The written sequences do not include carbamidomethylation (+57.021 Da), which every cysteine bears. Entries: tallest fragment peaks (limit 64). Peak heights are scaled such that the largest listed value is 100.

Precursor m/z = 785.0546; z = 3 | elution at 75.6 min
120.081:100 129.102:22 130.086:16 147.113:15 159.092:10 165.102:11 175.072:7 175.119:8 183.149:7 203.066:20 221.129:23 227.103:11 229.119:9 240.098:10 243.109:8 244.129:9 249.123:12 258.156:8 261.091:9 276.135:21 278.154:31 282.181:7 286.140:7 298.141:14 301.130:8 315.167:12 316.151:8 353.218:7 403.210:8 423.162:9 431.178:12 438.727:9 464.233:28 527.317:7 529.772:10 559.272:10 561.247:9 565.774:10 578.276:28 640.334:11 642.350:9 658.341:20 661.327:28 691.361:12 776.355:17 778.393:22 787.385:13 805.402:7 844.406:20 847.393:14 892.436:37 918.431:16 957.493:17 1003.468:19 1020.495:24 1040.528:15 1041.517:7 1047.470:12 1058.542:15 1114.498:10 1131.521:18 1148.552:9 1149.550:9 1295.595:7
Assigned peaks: 120.081 (imm. F), 892.436 (y7), 278.154 (y2), 578.276 (y4), 464.233 (y3), 1020.495 (y8), 221.129 (internal TF-CO), 129.102 (y1-H2O), 778.393 (y6), 276.135 (internal FQ), 658.341 (b6), 844.406 (b8), 203.066 (b2), 1003.468 (y8-NH3), 1131.521 (y9-NH3), 957.493 (b9), 130.086 (y1-NH3), 147.113 (y1), 1040.528 (b10-H2O), 1058.542 (b10), 298.141 (b3-H2O), 787.385 (b7), 315.167 (internal NSL), 249.123 (internal TF), 431.178 (b4), 691.361 (y5), 640.334 (b6-H2O), 159.092 (imm. W), 565.774 (y9-H2O++), 529.772 (b10++), 559.272 (b5), 244.129 (internal DK), 561.247 (y4-NH3), 1149.550 (y9 isotope), 1148.552 (y9), 229.119 (internal DL), 316.151 (b3), 301.130 (internal NW), 243.109 (internal QN), 175.072 (a2), 1041.517 (b10-NH3), 286.140 (internal VEG)
First choice: SDLDKVEGLTFQQNSLNWMK (0.99)
Modified residues: none
Calculated monoisotopic mass: 2352.1420 Da
Precursor error: -0.0 ppm
Explained intensity: 76%
Backbone bonds with an ion: 18 of 19
Observed mass: 2352.142 Da
Order taken from the database: S1-D2

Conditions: The specimen is from Homo sapiens. Sample conditions: clinical group: histologically normal; time: adult; material: prostate; extract: basic reversed-phase peptide fractionation; method: basic reversed-phase fractionation, LTQ Orbitrap Elite; fraction: 19. Fragmentation technique: HCD.